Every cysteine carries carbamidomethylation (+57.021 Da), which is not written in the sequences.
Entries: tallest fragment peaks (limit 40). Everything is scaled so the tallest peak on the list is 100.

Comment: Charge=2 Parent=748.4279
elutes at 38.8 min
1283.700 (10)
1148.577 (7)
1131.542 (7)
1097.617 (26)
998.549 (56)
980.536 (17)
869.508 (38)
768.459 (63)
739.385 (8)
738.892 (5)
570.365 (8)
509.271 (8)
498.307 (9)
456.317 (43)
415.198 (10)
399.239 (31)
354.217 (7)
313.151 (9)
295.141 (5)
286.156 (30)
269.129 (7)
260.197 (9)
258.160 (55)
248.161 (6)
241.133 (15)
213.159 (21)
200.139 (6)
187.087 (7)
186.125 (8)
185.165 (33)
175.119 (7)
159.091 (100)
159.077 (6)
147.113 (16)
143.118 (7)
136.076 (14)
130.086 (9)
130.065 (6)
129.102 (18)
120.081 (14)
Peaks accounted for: y1 +K (147.11) | y2 +L (260.20) | y4 +PV (456.32) | y5 +N (570.37) | y7 +PT (768.46) | y8 +T (869.51) | y9 +E (998.55) | y10 +V (1097.62) | y11 +W (1283.70) | b2 +LV (213.16) | b3 +W (399.24) | b4 +V (498.31) | y1-H2O (129.10) | y1-NH3 (130.09) | y9-H2O (980.54) | a2 (185.17) | int VW-CO (258.16) | int VW (286.16) | int PTN-H2O (295.14) | int PTN (313.15) | int WVE (415.20) | int PTNPV (509.27) | imm. W (159.09)
ID: LVWVETPTNPVLK
Confidence: 99%
Modifications: none
Precursor mass error: -2.3 ppm
Matched intensity: 82%
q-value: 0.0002
Protein match: Cystathionine gamma-lyase (CTH, A0A9L0R180)
Position in protein: 180-192
Precursor neutral mass: 1494.841 Da
Order not fixed by the main ion series: L1-V2, P7-T8, P10-V11

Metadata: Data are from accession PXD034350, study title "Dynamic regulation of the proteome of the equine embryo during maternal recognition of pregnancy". The sample originates from Equus caballus. Conditions of this sample: material: embryo (conceptus). The protein sample was treated with trypsin for digestion. For these measurements the instrument was Q Exactive HF and fragmentation was done by HCD.